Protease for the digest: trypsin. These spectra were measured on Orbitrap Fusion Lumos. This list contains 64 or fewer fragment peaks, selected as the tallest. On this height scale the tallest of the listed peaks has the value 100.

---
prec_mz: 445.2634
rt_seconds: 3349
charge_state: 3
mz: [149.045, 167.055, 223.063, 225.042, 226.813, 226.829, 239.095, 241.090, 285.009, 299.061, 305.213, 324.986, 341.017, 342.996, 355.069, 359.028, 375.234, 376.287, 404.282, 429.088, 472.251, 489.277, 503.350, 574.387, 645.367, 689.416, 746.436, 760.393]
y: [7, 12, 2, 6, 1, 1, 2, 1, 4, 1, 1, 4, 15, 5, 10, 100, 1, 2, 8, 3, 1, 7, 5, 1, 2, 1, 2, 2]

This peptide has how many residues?
10 residues.

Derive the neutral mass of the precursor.
Taking the proton mass 1.00728 off the m/z and then multiplying by 3 gives 1332.768 Da.

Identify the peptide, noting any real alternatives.
#1 [+304.2071]-VVADGVNSLR [0.99]

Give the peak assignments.
* 404.282 = b1
* 489.277 = y4
* 503.350 = b2
* 746.436 = b5
* 645.367 = y6
* 376.287 = a1
* 760.393 = y7
* 472.251 = y4-NH3
* 574.387 = b3
* 375.234 = y3
* 305.213 = tag ion
* 689.416 = b4